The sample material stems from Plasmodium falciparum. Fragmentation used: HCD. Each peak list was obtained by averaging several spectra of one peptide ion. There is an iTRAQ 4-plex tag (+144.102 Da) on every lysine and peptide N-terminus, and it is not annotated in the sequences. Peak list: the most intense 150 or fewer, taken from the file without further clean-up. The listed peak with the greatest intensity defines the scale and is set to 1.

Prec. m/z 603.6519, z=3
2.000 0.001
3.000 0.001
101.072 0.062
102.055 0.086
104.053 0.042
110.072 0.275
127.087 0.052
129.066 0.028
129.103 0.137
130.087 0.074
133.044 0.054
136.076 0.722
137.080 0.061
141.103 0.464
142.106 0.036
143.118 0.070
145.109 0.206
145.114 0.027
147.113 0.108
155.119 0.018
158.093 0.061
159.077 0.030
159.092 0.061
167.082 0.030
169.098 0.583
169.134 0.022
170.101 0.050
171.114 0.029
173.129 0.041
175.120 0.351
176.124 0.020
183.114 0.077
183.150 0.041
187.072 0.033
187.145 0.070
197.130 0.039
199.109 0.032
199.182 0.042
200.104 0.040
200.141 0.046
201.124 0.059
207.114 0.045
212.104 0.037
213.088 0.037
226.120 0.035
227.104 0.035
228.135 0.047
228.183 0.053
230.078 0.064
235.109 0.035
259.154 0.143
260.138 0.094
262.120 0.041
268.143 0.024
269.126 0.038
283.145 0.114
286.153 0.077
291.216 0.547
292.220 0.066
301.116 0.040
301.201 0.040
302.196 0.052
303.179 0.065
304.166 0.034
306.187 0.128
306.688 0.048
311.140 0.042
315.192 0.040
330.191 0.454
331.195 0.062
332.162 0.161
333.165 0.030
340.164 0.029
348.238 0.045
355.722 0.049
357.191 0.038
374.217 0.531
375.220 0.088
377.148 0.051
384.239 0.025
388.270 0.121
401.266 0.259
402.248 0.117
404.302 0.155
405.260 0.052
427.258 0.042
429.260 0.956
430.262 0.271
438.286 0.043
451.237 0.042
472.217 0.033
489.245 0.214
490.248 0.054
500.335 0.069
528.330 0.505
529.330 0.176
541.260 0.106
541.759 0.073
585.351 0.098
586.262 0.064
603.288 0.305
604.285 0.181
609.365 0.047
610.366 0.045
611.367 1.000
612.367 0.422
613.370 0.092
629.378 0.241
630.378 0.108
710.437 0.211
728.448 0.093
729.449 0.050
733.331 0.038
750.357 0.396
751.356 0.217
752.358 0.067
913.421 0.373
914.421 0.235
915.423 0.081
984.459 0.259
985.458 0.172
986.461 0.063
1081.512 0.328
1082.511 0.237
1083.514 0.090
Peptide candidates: {"NAVVTVPAYFNDAQR": "99%"}
Chemical formula: C78[13C]3H125N22[15N]O24
Monoisotopic mass: 1807.9339 Da
Backbone bonds with an ion: 13 of 14
Residues the ladder does not order: F10-N11
Annotated peaks: immonium Q at 101.072; immonium Y at 136.076; immonium Y isotope at 137.080; int(PA-28) at 141.103; int(PA-28) isotope at 142.106; int(AV-28) at 143.118; cleaved tag at 145.109; y1-17 at 158.093; int(DA-28) at 159.077; int(PA) at 169.098; int(VP-28) at 169.134; int(PA) isotope at 170.101; int(AV) at 171.114; int(VT-28) at 173.129; y1 at 175.120; y1 isotope at 176.124; int(VT-18) at 183.114; int(DA) at 187.072; int(VP) at 197.130; int(AQ) at 200.104; int(VT) at 201.124; int(AY-28) at 207.114; int(ND) at 230.078; int(AY) at 235.109; b1 at 259.154; int(FN) at 262.120; int(YF-28) at 283.145; y2-17 at 286.153; int(NDA) at 301.116; a2 at 302.196; y2 at 303.179; int(YF) at 311.140; b2 at 330.191; b2 isotope at 331.195; int(PAY) at 332.162; int(PAY) isotope at 333.165; y3-17 at 357.191; y3 at 374.217; y3 isotope at 375.220; int(FND) at 377.148; a3 at 401.266; b3 at 429.260; b3 isotope at 430.262; y4-17 at 472.217; y4 at 489.245; y4 isotope at 490.248; a4 at 500.335; b4 at 528.330; b4 isotope at 529.330; y9^2+ at 541.260; y9^2+ isotope at 541.759; y5-17 at 586.262; b5-18 at 611.367; b5-18 isotope at 612.367; b5-18 2nd isotope at 613.370; b5 at 629.378; b5 isotope at 630.378; b6-18 at 710.437; b6 at 728.448; b6 isotope at 729.449; y6-17 at 733.331; y6 at 750.357; y6 isotope at 751.356; y6 2nd isotope at 752.358; y7 at 913.421; y7 isotope at 914.421; y7 2nd isotope at 915.423; y8 at 984.459; y8 isotope at 985.458; y8 2nd isotope at 986.461; y9 at 1081.512; y9 isotope at 1082.511; y9 2nd isotope at 1083.514